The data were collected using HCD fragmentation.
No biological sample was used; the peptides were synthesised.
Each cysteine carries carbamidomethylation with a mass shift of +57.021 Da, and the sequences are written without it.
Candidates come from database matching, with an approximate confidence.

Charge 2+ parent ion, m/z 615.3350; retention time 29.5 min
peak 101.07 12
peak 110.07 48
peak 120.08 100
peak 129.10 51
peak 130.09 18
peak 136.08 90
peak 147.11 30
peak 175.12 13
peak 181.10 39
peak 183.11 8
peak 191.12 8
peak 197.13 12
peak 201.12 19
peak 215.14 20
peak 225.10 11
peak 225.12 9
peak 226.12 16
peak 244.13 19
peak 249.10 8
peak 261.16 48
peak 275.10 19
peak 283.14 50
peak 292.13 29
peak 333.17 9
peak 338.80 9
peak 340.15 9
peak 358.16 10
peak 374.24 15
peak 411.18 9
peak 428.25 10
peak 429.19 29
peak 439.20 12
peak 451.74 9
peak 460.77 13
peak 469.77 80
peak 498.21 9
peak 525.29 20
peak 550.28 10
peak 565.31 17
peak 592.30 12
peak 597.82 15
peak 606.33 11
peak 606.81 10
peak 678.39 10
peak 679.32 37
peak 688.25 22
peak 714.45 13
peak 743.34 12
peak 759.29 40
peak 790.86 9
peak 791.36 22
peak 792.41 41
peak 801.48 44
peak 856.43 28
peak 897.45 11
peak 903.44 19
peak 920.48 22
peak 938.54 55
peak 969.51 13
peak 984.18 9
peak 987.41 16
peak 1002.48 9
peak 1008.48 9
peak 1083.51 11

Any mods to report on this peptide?
None to report.

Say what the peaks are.
147.11 (y1); 261.16 (y2); 374.24 (y3); 714.45 (y6); 801.48 (y7); 938.54 (y8); 469.77 (y8(2+)); 292.13 (b2); 429.19 (b3); 743.34 (b6); 856.43 (b7); 969.51 (b8); 129.10 (y1-H2O); 130.09 (y1-NH3); 244.13 (y2-NH3); 460.77 (y8-H2O(2+)); 525.29 (y9-NH3(2+)); 275.10 (b2-NH3); 498.21 (b4-H2O); 606.33 (parent-H2O(2+)); 183.11 (internal SL-H2O); 201.12 (internal SL); 225.10 (internal HS); 428.25 (internal SLNL); 101.07 (imm Q); 110.07 (imm H); 136.08 (imm Y)

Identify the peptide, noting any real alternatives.
YQHSLNLLNK 99%